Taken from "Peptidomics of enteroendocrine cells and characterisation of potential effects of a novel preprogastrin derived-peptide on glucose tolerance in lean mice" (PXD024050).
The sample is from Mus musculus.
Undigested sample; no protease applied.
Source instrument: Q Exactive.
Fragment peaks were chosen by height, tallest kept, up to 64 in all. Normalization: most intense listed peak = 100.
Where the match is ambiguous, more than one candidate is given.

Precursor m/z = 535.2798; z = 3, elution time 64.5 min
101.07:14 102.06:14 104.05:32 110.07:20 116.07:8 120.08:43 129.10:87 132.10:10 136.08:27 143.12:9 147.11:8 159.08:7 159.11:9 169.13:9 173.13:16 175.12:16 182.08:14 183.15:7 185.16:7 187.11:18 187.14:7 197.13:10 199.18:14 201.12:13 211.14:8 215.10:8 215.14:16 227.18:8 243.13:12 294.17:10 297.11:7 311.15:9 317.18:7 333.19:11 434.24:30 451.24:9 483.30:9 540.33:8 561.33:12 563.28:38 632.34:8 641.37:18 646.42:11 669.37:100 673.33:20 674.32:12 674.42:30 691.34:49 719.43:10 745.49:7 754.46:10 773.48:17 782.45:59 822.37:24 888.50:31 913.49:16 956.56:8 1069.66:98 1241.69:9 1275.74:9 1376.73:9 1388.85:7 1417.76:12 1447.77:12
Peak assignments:
* 101.07 = imm. Q
* 102.06 = imm. E
* 104.05 = imm. M
* 175.12 = y1
* 333.19 = y3
* 434.24 = y4
* 483.30 = b4
* 540.33 = b5
* 563.28 = y5
* 641.37 = a6
* 669.37 = b6
* 673.33 = y6-H2O
* 691.34 = y6
* 782.45 = b7
* 822.37 = y7
* 913.49 = b8
Peptide candidates:
1) NRLVGEIMQETGTR (99%)
Modified residues: none; Elemental formula: C65H114N22O23S; Monoisotopic mass: 1602.8148 Da; Matched intensity: 38%; Cleavages seen: 9 of 13; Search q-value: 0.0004; Source protein: Vigilin (Hdlbp, Q8VDJ3); Neutral mass: 1602.818 Da; Stretches of unproven order: N1-V4, G12-T13